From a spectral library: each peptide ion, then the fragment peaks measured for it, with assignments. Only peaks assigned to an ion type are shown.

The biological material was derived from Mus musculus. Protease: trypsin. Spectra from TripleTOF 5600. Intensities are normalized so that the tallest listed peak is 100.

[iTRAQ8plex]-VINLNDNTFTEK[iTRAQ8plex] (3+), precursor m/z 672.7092
200.141(5) internal-IN-28, 216.099(5) internal-NT, 221.127(5) internal-TF-28, 228.135(15) internal-IN, 230.077(5) internal-ND,
249.123(6) internal-TF, 376.280(8) a1, 404.279(100) b1, 451.315(42) y1, 489.367(5) a2,
517.364(39) b2, 562.346(9) y2-18, 580.360(18) y2, 631.409(62) b3, 681.412(41) y3,
716.492(4) a4, 744.490(23) b4, 828.477(15) y4, 841.515(4) b5-17, 858.528(12) b5,
929.532(5) y5, 973.567(16) b6, 1087.616(8) b7, 1170.647(5) b8-18, 1188.656(5) b8
Confidence: almost certain, 99%

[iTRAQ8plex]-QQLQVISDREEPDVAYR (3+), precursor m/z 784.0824
136.074(18) immonium Y, 158.092(10) y1-17, 175.116(30) y1, 312.155(9) y5^2+, 321.151(15) y2-17,
338.179(10) y2, 370.208(9) internal-QLQ, 409.225(8) y3, 433.268(54) b1, 508.287(100) y4,
561.338(9) b2, 674.418(15) b3, 720.375(49) y6, 802.465(21) b4, 831.394(10) y7-18,
849.419(14) y7, 895.473(9) y15^2+, 901.555(13) b5, 921.997(16) b13^2+, 978.459(15) y8,
1117.537(11) y9-17, 1134.550(9) y9, 1232.566(8) y10-17, 1319.569(11) y11-17, 1432.691(24) y12-17,
1548.778(11) y13
Confidence: almost certain, 99%

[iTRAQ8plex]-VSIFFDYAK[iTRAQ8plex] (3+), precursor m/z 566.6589
136.075(86) immonium Y, 207.112(9) internal-YA-28, 235.109(9) internal-YA, 263.103(11) internal-FD, 305.213(36) whole tag,
376.282(12) a1, 404.278(91) b1, 451.315(100) y1, 463.310(8) a2, 473.295(80) b2-18,
491.311(85) b2, 522.359(52) y2, 576.393(21) a3, 586.380(47) b3-18, 604.391(65) b3,
685.431(16) y3, 751.463(44) b4, 782.448(8) y4-18, 800.450(15) y4, 898.535(9) b5,
947.508(12) y5, 1013.559(47) b6
Confidence: almost certain, 99%